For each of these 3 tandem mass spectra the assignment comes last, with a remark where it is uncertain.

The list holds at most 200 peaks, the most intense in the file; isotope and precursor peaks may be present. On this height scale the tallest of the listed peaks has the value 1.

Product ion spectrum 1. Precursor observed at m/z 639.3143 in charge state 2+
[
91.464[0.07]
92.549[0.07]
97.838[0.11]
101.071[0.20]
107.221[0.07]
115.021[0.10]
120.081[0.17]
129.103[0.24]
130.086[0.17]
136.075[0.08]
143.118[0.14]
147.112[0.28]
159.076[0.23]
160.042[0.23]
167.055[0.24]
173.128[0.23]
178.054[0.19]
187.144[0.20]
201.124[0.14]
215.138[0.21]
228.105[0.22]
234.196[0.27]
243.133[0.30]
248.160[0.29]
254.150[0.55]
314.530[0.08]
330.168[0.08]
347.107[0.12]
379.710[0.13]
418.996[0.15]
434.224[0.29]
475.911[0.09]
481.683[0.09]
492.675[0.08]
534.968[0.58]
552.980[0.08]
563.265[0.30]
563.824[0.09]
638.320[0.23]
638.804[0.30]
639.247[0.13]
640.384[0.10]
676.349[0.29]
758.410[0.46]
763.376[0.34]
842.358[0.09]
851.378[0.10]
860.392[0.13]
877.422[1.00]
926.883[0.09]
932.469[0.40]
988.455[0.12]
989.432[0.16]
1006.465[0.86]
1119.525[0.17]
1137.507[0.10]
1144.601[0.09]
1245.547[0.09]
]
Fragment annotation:
* 877.422 = y8
* 1006.465 = y9
* 254.150 = b3-H2O
* 763.376 = y7
* 563.265 = y5
* 676.349 = y6
* 434.224 = y4
* 159.076 = b2
* 989.432 = y9-NH3
* 860.392 = y8-NH3
* 988.455 = y9-H2O
* 330.168 = y6-NH3 2+
Leading candidate: ASLENSLEETKG 99%
Mass error: -0.5 ppm
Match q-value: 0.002
Termini: one end was not made by the enzyme

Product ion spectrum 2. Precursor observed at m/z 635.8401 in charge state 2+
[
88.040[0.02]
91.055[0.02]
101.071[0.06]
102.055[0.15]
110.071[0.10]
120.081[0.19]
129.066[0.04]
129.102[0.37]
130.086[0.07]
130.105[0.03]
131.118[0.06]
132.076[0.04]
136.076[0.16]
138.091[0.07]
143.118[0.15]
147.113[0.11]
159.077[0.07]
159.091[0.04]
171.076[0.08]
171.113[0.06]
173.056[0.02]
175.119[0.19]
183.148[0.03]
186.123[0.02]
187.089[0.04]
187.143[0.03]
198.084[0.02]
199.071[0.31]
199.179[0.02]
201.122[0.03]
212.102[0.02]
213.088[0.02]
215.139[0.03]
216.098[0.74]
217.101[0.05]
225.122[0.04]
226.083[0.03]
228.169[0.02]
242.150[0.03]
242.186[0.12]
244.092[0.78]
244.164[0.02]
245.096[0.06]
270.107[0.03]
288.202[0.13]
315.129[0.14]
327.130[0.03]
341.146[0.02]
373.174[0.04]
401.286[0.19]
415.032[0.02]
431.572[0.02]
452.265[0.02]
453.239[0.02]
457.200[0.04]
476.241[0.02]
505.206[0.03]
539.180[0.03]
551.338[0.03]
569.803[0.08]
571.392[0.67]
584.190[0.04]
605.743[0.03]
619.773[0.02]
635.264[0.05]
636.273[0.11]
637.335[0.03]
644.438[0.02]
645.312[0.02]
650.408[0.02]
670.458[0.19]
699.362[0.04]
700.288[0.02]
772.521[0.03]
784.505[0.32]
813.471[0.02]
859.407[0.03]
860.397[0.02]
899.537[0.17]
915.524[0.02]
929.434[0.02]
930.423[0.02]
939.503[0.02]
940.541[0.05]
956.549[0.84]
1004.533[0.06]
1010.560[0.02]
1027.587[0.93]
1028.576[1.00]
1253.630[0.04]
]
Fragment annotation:
* 1027.587 = y10
* 956.549 = y9
* 244.092 = b2
* 216.098 = a2
* 571.392 = y5
* 784.505 = y7
* 175.119 = y1
* 401.286 = y3
* 670.458 = y6
* 899.537 = y8
* 143.118 = int(GL-CO)
* 315.129 = b3
* 288.202 = y2
* 101.071 = int(AG-CO)
* 245.096 = b2 13C
* 171.113 = int(GL)
* 217.101 = a2 13C
* 584.190 = b6-NH3
* 129.066 = int(AG)
* 226.083 = b2-H2O
* 1010.560 = y10-NH3
* 700.288 = b7
* 173.056 = int(GD)
* 88.040 = imm. D
Leading candidate: GE[+57.0215]AGDNVGLLLR 45%; [+57.0215]-GEAGDNVGLLLR 25%
The fragments leave the site open.

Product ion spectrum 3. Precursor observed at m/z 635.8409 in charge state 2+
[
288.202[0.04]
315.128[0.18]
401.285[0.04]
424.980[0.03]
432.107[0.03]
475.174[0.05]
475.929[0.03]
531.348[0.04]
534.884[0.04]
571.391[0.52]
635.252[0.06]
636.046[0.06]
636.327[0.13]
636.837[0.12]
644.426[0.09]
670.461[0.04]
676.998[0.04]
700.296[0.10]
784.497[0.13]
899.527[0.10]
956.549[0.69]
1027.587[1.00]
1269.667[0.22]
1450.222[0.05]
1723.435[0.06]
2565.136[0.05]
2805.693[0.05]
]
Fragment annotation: nothing assigned
Leading candidate: not identified

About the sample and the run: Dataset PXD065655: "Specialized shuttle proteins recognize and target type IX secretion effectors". This sample is of Flavobacterium johnsoniae origin. The study asks which PorP/SprF-like shuttle proteins recognize Type B C-terminal domains (CTDs) of type IX secretion substrates in Flavobacterium johnsoniae. Strains producing sfGFP fused to various CTDs, or periplasmic sfGFP as a control, were cross-linked and anti-GFP pull-downs were analysed by label-free quantitative proteomics, with three biological replicates each injected three times. Recorded for this sample: strain: CJ1827 (streptomycin-resistant derivative of ATCC 17061); material: cell lysate; medium: Casitone Yeast Extract (CYE); extract: anti-GFP co-immunoprecipitation after DSSO cross-linking. Proteolysis was carried out with trypsin. Measured on Q Exactive Plus. Fragment m/z values are singly charged equivalents where a charge could be assigned, and as recorded otherwise.